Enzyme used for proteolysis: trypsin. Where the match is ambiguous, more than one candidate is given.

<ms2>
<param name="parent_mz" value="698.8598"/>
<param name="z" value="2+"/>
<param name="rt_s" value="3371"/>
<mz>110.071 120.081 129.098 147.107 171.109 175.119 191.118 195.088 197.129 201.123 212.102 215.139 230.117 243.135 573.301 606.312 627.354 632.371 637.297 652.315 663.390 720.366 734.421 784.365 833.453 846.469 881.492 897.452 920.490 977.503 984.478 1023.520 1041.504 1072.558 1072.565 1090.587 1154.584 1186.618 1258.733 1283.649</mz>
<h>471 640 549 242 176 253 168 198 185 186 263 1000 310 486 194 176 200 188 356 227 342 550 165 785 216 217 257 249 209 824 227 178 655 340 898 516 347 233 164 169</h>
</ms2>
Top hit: EILGSIFSM[Oxidation]VER
Probability: 99%
Competing matches: none
Formula: C61H101N15O20S
Theoretical neutral mass: 1395.7068 Da
Intensity explained: 54%
Backbone bonds with an ion: 7 of 11
Order not fixed by the main ion series: E1-I2, S8-E11
Identified fragments: {"175.119": "y1", "637.297": "y5", "784.365": "y6", "897.452": "y7", "984.478": "y8", "1041.504": "y9", "1154.584": "y10", "243.135": "b2", "573.301": "y5-CH4SO", "720.366": "y6-CH4SO", "833.453": "y7-CH4SO", "920.490": "y8-CH4SO", "977.503": "y9-CH4SO", "1090.587": "y10-CH4SO", "215.139": "a2", "120.081": "imm F"}